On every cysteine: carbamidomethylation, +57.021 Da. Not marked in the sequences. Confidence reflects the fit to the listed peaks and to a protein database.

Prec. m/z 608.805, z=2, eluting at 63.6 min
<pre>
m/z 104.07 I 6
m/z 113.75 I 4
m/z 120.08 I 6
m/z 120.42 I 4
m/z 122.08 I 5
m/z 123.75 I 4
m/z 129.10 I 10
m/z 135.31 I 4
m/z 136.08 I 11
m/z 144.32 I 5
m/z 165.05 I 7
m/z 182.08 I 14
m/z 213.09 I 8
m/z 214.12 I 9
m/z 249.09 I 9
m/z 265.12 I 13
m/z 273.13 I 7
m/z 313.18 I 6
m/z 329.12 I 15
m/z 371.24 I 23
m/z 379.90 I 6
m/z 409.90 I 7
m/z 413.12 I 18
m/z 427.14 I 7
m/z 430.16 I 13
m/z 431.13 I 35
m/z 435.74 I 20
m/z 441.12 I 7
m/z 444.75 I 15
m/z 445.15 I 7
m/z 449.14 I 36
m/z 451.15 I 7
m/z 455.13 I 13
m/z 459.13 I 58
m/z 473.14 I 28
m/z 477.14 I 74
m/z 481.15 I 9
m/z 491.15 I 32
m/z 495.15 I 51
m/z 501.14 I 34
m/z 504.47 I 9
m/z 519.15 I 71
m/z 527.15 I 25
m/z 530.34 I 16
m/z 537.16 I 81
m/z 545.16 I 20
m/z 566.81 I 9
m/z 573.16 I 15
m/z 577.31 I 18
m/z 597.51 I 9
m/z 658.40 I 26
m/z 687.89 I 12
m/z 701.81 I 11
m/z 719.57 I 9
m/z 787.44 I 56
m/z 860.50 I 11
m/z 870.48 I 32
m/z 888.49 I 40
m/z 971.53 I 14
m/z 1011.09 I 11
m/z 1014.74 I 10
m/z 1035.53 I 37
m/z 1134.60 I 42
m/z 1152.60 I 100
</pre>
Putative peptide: FRLLQETM(ox)Y
Est. probability: 99%
Mods: oxidation on M8 | Monoisotopic mass: 1215.5958 Da | Intensity explained: 26% | Bond coverage: 5 of 8 | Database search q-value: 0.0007 | Protein match: G2/mitotic-specific cyclin-B1 (CCNB1, P14635) | Location: 216-224 | Protein's organism: Homo sapiens | Measured neutral mass: 1215.595 Da | Order taken from the database: F1-L4
Identified fragments: 120.08: F immonium; 136.08: Y immonium; 182.08: y1+; 265.12: y2-CH4SO+; 329.12: y2+; 430.16: y3+; 435.74: b7-H2O++; 444.75: b7++; 530.34: b4+; 658.40: b5+; 787.44: b6+; 860.50: a7+; 870.48: b7-H2O+; 888.49: b7+; 971.53: b8-CH4SO+; 1035.53: b8+

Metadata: In terms of species, the sample is from Homo sapiens. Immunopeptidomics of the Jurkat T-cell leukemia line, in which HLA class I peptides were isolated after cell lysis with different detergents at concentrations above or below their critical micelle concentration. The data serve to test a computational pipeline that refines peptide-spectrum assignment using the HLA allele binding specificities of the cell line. Undigested sample; no protease applied. The mass spectrometer was Orbitrap Fusion Lumos.